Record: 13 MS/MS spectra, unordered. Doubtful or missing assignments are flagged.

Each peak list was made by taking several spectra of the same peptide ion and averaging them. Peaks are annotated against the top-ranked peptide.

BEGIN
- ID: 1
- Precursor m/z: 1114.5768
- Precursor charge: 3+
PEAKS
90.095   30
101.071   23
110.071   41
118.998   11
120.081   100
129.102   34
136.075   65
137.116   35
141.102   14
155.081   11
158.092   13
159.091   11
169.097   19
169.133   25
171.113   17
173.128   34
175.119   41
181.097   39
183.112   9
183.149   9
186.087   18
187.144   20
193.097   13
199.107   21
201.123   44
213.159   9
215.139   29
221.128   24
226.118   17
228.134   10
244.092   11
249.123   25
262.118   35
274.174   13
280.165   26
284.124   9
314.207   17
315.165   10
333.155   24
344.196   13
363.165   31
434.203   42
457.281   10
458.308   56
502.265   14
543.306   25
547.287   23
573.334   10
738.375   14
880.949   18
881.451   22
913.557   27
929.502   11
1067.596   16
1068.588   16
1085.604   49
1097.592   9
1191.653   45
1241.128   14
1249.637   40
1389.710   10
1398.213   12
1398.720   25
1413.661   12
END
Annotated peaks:
m/z 175.119: y1
m/z 458.308: y4
m/z 573.334: y5
m/z 913.557: y8
m/z 457.281: y8^2
m/z 1085.604: y10
m/z 543.306: y10^2
m/z 880.949: y16^2
m/z 1249.637: y23^2
m/z 1398.213: y26^2
m/z 215.139: b2
m/z 547.287: b5
m/z 158.092: y1-NH3
m/z 1067.596: y10-H2O
m/z 1241.128: y23-NH3^2
m/z 1389.710: y26-NH3^2
m/z 344.196: b3-H2O
m/z 187.144: a2
m/z 244.092: int. GDA
m/z 333.155: int. FNA
m/z 363.165: int. TFN
m/z 434.203: int. TFNA
m/z 120.081: immonium F
m/z 881.451: y16^2 iso1
m/z 1068.588: y10-H2O iso1
m/z 1398.720: y26^2 iso1
Top candidate: ITFNAPTVPVVNNVDVKCETN[Deamidated]GDAIRDALVR, 90%

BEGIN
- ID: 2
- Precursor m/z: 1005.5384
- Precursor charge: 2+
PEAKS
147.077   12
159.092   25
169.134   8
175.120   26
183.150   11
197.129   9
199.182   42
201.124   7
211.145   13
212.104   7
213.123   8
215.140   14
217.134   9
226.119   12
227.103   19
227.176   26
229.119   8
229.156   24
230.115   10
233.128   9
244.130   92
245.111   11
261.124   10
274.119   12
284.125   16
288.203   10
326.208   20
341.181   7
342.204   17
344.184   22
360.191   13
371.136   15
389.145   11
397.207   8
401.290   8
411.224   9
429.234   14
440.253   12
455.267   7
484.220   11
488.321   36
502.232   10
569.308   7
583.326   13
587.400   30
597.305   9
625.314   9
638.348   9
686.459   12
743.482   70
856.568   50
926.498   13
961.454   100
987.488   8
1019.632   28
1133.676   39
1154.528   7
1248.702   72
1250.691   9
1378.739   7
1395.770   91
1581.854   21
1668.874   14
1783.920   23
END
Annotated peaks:
m/z 175.120: y1
m/z 288.203: y2
m/z 401.290: y3
m/z 488.321: y4
m/z 686.459: y6
m/z 743.482: y7
m/z 856.568: y8
m/z 1019.632: y9
m/z 1133.676: y10
m/z 1248.702: y11
m/z 1395.770: y12
m/z 1581.854: y13
m/z 1668.874: y14
m/z 1783.920: y15
m/z 227.176: b2
m/z 342.204: b3
m/z 429.234: b4
m/z 1154.528: b9
m/z 1378.739: y12-NH3
m/z 411.224: b4-H2O
m/z 597.305: b5-H2O
m/z 199.182: a2
m/z 201.124: int. SL
m/z 229.119: int. ID
m/z 274.119: int. SW
m/z 371.136: int. DSW-H2O
m/z 389.145: int. DSW
m/z 502.232: int. IDSW
m/z 159.092: immonium W
Top candidate: IIDSWFDNYLGVVSLIR, 99%

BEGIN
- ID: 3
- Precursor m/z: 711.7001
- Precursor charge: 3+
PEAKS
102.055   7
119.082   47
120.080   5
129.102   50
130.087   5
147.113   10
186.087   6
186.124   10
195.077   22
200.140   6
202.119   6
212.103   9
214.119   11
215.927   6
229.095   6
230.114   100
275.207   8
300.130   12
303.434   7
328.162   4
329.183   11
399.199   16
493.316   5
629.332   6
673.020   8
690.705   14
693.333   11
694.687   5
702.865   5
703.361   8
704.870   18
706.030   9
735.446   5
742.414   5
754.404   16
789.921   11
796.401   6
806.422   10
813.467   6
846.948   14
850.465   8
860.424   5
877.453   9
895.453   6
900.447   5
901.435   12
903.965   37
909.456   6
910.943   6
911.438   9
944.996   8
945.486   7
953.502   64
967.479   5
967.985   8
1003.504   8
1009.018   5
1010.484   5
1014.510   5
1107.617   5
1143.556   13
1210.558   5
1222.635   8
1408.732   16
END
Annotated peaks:
m/z 147.113: y1
m/z 693.333: y5
m/z 806.422: y6
m/z 877.453: y7
m/z 702.865: y12^2
m/z 860.424: y15^2
m/z 910.943: y16^2
m/z 967.479: y17^2
m/z 200.140: b2
m/z 901.435: b9
m/z 1014.510: b10
m/z 1143.556: b11
m/z 129.102: y1-H2O
m/z 130.087: y1-NH3
m/z 629.332: y5-CH4SO
m/z 742.414: y6-CH4SO
m/z 813.467: y7-CH4SO
m/z 706.030: precursor-NH3^3
m/z 102.055: immonium E
m/z 703.361: y12^2 iso1
m/z 911.438: y16^2 iso1
m/z 967.985: y17^2 iso1
Top candidate: KALTEAN[Deamidated]GDIELAIENM[Oxidation]RK, 90%

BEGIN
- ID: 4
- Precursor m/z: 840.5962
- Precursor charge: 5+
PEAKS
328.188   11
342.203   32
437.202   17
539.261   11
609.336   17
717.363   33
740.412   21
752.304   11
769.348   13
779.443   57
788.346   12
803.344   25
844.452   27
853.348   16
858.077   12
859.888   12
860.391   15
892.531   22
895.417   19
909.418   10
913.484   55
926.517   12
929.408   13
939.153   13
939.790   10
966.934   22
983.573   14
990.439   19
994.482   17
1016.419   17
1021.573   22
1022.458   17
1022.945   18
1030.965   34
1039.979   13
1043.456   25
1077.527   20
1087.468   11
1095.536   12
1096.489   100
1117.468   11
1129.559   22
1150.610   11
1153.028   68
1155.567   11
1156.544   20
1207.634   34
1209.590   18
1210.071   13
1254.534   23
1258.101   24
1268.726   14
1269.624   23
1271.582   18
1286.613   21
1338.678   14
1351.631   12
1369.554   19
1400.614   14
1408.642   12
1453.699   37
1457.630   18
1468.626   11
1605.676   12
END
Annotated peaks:
m/z 437.202: y3
m/z 752.304: y6
m/z 853.348: y7
m/z 1016.419: y8
m/z 1117.468: y9
m/z 1254.534: y10
m/z 1369.554: y11
m/z 1468.626: y12
m/z 1605.676: y13
m/z 803.344: y13^2
m/z 859.888: y14^2
m/z 909.418: y15^2
m/z 966.934: y16^2
m/z 1030.965: y17^2
m/z 1096.489: y18^2
m/z 1153.028: y19^2
m/z 1209.590: y20^2
m/z 1258.101: y21^2
m/z 1286.613: y22^2
m/z 858.077: y22^3
m/z 1408.642: y24^2
m/z 926.517: b9
m/z 1155.567: b11
m/z 1022.458: y17-NH3^2
m/z 1087.468: y18-H2O^2
m/z 328.188: int. DVI
m/z 860.391: y14^2 iso1
m/z 1022.945: y17-NH3^2 iso1
m/z 1210.071: y20^2 iso1
Top candidate: IIGATAHYVNDN[Deamidated]LDEGPIIMQDVIHVDHTYTAEDMMR, 60%; alternatively IIGATAHYVN[Deamidated]DNLDEGPIIMQDVIHVDHTYTAEDMMR, 40%
The peaks do not settle the modification site.

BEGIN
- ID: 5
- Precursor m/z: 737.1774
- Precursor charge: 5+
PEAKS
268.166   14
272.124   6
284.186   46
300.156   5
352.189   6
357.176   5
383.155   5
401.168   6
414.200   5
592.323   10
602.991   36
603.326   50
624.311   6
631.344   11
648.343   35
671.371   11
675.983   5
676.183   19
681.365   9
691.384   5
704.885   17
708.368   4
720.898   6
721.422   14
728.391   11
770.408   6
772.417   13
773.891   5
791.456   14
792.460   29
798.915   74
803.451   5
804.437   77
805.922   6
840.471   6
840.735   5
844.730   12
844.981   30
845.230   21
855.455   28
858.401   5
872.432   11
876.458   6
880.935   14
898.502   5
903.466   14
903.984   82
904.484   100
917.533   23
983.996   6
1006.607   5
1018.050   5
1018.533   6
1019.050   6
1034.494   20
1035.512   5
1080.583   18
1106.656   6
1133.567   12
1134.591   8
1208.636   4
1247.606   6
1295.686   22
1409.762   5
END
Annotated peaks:
m/z 804.437: y6
m/z 917.533: y7
m/z 1080.583: y8
m/z 1208.636: y9
m/z 1295.686: y10
m/z 648.343: y10^2
m/z 704.885: y11^2
m/z 770.408: y12^2
m/z 798.915: y13^2
m/z 855.455: y14^2
m/z 903.984: y15^2
m/z 602.991: y15^3
m/z 1018.050: y17^2
m/z 1035.512: b9
m/z 268.166: int. PLG
m/z 272.124: int. GVD
m/z 300.156: int. LEG
m/z 401.168: int. EGVD
m/z 603.326: y15^3 iso1
m/z 904.484: y15^2 iso1
Top candidate: IKN[Deamidated]SVETMMVN[Deamidated]LEGVDIPLGMISQYLPKQFER, 90%

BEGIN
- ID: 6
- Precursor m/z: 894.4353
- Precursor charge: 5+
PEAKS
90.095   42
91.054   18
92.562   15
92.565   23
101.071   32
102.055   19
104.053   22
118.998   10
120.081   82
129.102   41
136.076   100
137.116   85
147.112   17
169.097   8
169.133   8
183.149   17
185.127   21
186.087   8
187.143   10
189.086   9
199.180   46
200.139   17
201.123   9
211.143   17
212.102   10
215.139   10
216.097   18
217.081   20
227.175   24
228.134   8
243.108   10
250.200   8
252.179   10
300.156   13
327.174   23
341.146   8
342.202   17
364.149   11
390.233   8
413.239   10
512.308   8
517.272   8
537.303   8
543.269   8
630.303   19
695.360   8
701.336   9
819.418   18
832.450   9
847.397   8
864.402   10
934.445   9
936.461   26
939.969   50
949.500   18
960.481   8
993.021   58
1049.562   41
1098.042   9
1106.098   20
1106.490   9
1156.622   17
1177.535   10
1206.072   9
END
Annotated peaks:
m/z 147.112: y1
m/z 390.233: y4
m/z 537.303: y5
m/z 939.969: y17^2
m/z 227.175: b2
m/z 342.202: b3
m/z 413.239: b4
m/z 512.308: b5
m/z 129.102: y1-H2O
m/z 200.139: y2-H2O
m/z 201.123: y2-NH3
m/z 199.180: a2
m/z 300.156: int. LDA
m/z 341.146: int. PNE
m/z 364.149: int. DFT
m/z 102.055: immonium E
m/z 104.053: immonium M
m/z 120.081: immonium F
m/z 136.076: immonium Y
Top candidate: ILDAVPAGHDFTPLMTCYLTDSLDPNELERGFNEGVFTAAK, 60%

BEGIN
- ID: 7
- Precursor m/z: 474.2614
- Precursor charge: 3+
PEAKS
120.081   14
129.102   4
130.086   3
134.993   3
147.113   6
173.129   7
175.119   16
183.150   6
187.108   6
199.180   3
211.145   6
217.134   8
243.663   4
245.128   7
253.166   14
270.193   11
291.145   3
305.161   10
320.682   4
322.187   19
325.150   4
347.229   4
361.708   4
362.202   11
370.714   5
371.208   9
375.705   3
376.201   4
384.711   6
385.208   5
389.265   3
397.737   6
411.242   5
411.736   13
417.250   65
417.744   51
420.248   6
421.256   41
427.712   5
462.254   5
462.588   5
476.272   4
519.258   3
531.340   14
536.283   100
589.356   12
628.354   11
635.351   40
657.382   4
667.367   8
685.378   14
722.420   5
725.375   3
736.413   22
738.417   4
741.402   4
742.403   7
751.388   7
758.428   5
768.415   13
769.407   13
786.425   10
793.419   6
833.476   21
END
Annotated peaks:
m/z 175.119: y1
m/z 322.187: y2
m/z 421.256: y3
m/z 536.283: y4
m/z 635.351: y5
m/z 793.419: y7
m/z 270.193: b2
m/z 628.354: b5
m/z 685.378: b6
m/z 786.425: b7
m/z 305.161: y2-NH3
m/z 519.258: y4-NH3
m/z 253.166: b2-NH3
m/z 667.367: b6-H2O
m/z 768.415: b7-H2O
m/z 384.711: b7-H2O^2
m/z 389.265: a3
m/z 657.382: a6
m/z 758.428: a7
m/z 217.134: int. FP-CO
m/z 245.128: int. FP
m/z 120.081: immonium F
m/z 385.208: b7-H2O^2 iso1
m/z 769.407: b7-H2O iso1
Top candidate: IRFPNGTVDVFR, 99%

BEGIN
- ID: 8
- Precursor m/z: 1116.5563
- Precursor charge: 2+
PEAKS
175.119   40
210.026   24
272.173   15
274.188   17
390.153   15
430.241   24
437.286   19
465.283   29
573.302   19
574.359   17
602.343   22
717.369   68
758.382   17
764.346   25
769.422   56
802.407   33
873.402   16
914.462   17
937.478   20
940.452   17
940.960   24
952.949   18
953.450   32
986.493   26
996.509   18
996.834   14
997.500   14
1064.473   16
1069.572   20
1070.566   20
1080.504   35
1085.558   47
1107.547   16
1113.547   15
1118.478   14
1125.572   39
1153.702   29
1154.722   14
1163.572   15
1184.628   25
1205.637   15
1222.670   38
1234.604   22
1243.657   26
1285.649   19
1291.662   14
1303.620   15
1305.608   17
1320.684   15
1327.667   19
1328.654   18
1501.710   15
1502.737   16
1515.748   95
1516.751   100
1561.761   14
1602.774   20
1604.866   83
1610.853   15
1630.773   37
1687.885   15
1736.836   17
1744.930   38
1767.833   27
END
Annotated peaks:
m/z 175.119: y1
m/z 764.346: y6
m/z 1064.473: y8
m/z 1305.608: y11
m/z 1515.748: y13
m/z 758.382: y13^2
m/z 1630.773: y14
m/z 1767.833: y15
m/z 952.949: y16^2
m/z 465.283: b4
m/z 602.343: b5
m/z 717.369: b6
m/z 1069.572: b10
m/z 437.286: a4
m/z 1107.547: precursor-H2O^2
m/z 390.153: int. HHD
m/z 953.450: y16^2 iso1
m/z 1070.566: b10 iso1
m/z 1516.751: y13 iso1
Top candidate: ITIHHDPIAAVNWPEMTMR, 99%

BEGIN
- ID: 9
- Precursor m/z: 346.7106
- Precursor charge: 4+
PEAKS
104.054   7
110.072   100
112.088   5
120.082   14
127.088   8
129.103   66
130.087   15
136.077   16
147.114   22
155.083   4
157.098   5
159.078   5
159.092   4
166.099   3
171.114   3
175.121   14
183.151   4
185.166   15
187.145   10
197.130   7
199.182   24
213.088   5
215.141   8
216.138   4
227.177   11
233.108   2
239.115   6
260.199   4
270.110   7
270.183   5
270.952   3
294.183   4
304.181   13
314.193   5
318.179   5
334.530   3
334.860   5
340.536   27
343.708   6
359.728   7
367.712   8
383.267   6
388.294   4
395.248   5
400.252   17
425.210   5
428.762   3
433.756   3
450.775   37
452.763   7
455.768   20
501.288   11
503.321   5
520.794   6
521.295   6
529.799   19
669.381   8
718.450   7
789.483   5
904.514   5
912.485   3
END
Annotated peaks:
m/z 147.114: y1
m/z 260.199: y2
m/z 388.294: y3
m/z 503.321: y4
m/z 718.450: y6
m/z 359.728: y6^2
m/z 789.483: y7
m/z 395.248: y7^2
m/z 904.514: y8
m/z 452.763: y8^2
m/z 501.288: y9^2
m/z 334.530: y9^3
m/z 529.799: y10^2
m/z 227.177: b2
m/z 383.267: b4
m/z 129.103: y1-H2O
m/z 130.087: y1-NH3
m/z 520.794: y10-H2O^2
m/z 199.182: a2
m/z 270.110: int. GPD
m/z 270.183: int. LVG
m/z 521.295: y10-H2O^2 iso1
Top candidate: ILVGPDASKDKLK, 99%

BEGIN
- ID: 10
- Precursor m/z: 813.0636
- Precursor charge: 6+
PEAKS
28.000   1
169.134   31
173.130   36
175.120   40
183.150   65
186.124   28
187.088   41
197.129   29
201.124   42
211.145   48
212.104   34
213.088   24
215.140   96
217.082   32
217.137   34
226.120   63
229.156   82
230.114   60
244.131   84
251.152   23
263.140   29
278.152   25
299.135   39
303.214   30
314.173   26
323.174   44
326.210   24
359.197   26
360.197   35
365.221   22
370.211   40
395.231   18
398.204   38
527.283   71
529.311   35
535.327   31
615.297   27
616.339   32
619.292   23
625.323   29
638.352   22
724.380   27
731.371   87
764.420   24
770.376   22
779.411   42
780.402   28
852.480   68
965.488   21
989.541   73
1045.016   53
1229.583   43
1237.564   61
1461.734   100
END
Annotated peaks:
m/z 175.120: y1
m/z 303.214: y2
m/z 529.311: y4
m/z 616.339: y5
m/z 779.411: y6
m/z 989.541: y8
m/z 1461.734: y14
m/z 731.371: y14^2
m/z 1045.016: y21^2
m/z 201.124: b2
m/z 770.376: b8-H2O
m/z 173.130: a2
m/z 212.104: int. AGT-H2O
m/z 230.114: int. AGT
m/z 299.135: int. PSGG
m/z 398.204: int. PSGGV
m/z 780.402: y6 iso1
Top candidate: ISNSTSPTSFVAWGGGAGTTHLNVQWQPSGGVTEPGSSGSPIYSPEKR, 60%

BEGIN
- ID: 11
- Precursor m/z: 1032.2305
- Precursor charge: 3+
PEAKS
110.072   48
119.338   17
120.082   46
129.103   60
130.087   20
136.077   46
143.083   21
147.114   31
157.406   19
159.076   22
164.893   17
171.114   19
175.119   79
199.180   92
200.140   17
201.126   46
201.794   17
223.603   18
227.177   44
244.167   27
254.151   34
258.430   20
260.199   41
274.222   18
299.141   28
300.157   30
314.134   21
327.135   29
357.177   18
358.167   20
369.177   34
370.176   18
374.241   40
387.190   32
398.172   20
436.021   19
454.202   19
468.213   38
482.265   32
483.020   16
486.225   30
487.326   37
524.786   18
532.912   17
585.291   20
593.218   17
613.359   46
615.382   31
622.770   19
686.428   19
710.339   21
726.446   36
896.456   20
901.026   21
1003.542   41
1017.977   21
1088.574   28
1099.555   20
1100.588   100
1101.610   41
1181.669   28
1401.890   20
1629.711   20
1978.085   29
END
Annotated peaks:
m/z 147.114: y1
m/z 260.199: y2
m/z 374.241: y3
m/z 487.326: y4
m/z 244.167: y4^2
m/z 615.382: y5
m/z 686.428: y6
m/z 1003.542: y9
m/z 1100.588: y10
m/z 227.177: b2
m/z 613.359: b6
m/z 726.446: b7
m/z 1099.555: b10
m/z 129.103: y1-H2O
m/z 130.087: y1-NH3
m/z 1978.085: b19-NH3
m/z 199.180: a2
m/z 300.157: int. ADL
m/z 314.134: int. PSE
m/z 357.177: int. VAAD
m/z 358.167: int. IQ[Deamidated]D
m/z 387.190: int. DLSA
m/z 486.225: int. PSETA
Top candidate: IIDLSAIQ[Deamidated]DEVILVAADLTPSETAQLNLK, 90%

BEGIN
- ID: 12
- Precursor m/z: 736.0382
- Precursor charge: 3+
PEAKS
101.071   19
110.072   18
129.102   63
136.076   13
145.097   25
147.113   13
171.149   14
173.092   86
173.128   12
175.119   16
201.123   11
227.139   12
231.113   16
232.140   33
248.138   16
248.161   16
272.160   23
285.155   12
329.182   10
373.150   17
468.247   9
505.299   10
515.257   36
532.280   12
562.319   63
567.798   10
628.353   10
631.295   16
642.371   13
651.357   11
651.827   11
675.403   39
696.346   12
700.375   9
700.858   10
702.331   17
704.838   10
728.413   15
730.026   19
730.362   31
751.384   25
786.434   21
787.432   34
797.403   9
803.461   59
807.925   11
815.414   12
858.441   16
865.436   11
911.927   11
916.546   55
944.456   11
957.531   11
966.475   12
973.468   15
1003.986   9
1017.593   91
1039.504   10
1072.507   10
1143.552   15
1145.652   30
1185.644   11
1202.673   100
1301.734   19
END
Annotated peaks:
m/z 175.119: y1
m/z 631.295: y5
m/z 702.331: y6
m/z 815.414: y7
m/z 944.456: y8
m/z 1072.507: y9
m/z 1143.552: y10
m/z 704.838: y12^2
m/z 911.927: y16^2
m/z 1003.986: y18^2
m/z 1039.504: y19^2
m/z 468.247: b9^2
m/z 532.280: b10^2
m/z 567.798: b11^2
m/z 696.346: b13^2
m/z 865.436: b17-H2O^2
m/z 730.026: precursor-H2O^3
m/z 730.362: precursor-NH3^3
m/z 101.071: immonium Q
m/z 110.072: immonium H
Top candidate: KAAIDN[Deamidated]AIHQAQELAN[Deamidated]GFHR, 99%

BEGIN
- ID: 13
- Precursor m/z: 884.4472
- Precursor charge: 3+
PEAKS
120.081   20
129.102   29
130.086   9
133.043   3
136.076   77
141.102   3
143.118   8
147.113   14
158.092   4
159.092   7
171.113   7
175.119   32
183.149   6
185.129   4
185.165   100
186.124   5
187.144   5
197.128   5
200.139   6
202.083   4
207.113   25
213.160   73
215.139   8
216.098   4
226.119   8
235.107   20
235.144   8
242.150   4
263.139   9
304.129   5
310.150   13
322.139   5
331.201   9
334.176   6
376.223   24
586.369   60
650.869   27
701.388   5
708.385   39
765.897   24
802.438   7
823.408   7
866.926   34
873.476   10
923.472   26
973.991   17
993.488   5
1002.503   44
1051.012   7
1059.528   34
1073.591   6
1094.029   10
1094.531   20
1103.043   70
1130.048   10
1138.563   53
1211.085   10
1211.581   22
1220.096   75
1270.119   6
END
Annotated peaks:
m/z 175.119: y1
m/z 586.369: y5
m/z 701.388: y6
m/z 802.438: y7
m/z 873.476: y8
m/z 1073.591: y10
m/z 650.869: y12^2
m/z 708.385: y13^2
m/z 765.897: y14^2
m/z 823.408: y15^2
m/z 866.926: y16^2
m/z 923.472: y17^2
m/z 973.991: y18^2
m/z 1002.503: y19^2
m/z 1059.528: y20^2
m/z 1103.043: y21^2
m/z 1138.563: y22^2
m/z 1220.096: y23^2
m/z 213.160: b2
m/z 376.223: b3
m/z 158.092: y1-NH3
m/z 993.488: y19-H2O^2
m/z 1051.012: y20-NH3^2
m/z 1094.029: y21-H2O^2
m/z 1094.531: y21-NH3^2
m/z 1130.048: y22-NH3^2
m/z 1211.085: y23-H2O^2
m/z 1211.581: y23-NH3^2
m/z 185.165: a2
m/z 143.118: int. GL-CO
m/z 171.113: int. GL
m/z 185.129: int. LA
m/z 187.144: int. TL-CO
m/z 197.128: int. TL-H2O
m/z 202.083: int. SN
m/z 207.113: int. YA-CO
m/z 215.139: int. TL
m/z 235.107: int. YA
m/z 235.144: int. VY-CO
m/z 242.150: int. IQ
m/z 263.139: int. VY
m/z 304.129: int. YAS-H2O
m/z 322.139: int. YAS
m/z 334.176: int. VYA
m/z 136.076: immonium Y
Top candidate: IVYASNGTLSDDDRASLATDIQGLR, 99%

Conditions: The origin of the sample is Escherichia coli. Fragmentation used: HCD.